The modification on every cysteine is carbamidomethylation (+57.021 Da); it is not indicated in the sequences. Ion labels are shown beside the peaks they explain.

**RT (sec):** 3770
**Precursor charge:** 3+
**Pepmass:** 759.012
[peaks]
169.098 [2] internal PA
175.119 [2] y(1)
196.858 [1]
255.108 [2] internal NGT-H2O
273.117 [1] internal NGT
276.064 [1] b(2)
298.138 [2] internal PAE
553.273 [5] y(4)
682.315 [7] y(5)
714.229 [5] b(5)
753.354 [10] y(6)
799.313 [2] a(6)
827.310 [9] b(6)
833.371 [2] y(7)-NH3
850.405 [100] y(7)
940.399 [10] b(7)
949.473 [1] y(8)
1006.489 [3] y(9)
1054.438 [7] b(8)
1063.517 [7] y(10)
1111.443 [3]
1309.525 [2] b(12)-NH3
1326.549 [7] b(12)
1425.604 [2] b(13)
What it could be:
  CDWHDLLNGTGGVPAENTYR (high)
Elemental formula: C97H143N29O33S; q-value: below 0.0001; From protein: Uncharacterized protein (SMACR_09550, A0A8S8ZS03); Protein's organism: Sordaria macrospora; Measured neutral mass: 2274.014 Da; Order not fixed by the main ion series: C1-D2, W3-D5, G9-T10, N17-Y19

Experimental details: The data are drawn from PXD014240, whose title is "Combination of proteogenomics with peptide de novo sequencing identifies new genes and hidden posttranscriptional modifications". Biological source: Sordaria macrospora. Sample conditions: strain: R19027 (wild type); genotype: wild type; genome: PRJNA391581; material: mycelium; time: 7 days; medium: BMM liquid medium; method: trypsin digestion, pH 8. Digestion: trypsin.